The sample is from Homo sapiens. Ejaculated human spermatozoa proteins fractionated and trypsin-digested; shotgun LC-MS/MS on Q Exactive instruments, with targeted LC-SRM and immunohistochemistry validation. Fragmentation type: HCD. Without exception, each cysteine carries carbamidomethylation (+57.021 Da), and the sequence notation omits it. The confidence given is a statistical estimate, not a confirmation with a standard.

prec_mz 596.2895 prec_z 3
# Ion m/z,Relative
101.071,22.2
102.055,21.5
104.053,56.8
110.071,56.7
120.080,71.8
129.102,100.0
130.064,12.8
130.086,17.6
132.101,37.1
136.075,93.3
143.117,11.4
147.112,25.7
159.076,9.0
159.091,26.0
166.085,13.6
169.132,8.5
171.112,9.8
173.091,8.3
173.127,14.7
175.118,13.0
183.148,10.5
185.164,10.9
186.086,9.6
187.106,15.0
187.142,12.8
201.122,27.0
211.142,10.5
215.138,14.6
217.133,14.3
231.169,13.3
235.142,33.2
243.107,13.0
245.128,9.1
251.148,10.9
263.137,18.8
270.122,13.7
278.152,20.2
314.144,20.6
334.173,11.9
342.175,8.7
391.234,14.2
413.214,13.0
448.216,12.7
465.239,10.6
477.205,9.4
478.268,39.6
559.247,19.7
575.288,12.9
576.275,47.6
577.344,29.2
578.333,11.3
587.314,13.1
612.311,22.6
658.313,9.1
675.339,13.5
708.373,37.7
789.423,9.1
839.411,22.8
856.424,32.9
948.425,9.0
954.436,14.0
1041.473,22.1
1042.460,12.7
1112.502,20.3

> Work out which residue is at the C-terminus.
K (lysine).

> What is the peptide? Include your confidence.
VYANQVASDMMVSLMK (confidence 0.99)

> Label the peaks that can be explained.
  129.10 y1-H2O
  136.08 imm Y
  104.05 imm M
  576.28 b5
  478.27 y4
  708.37 y6
  235.14 a2
  201.12 internal-SL
  147.11 y1
  839.41 y7
  101.07 imm Q
  1041.47 y9
  314.14 internal-ANQ
  1112.50 y10
  278.15 y2
  559.25 b5-NH3
  263.14 b2
  130.09 y1-NH3
  187.11 internal-VS
  173.13 internal-SL-CO
  391.23 y3
  954.44 y8
  675.34 b6
  413.21 internal-ANQV
  243.11 internal-NQ
  448.22 b4
  334.17 b3
  143.12 internal-VA-CO
  171.11 internal-VA
  186.09 internal-AN
  477.21 internal-YANQ
  658.31 b6-NH3
  245.13 b2-H2O
  159.08 internal-AS
  948.43 b9
  342.18 internal-NQV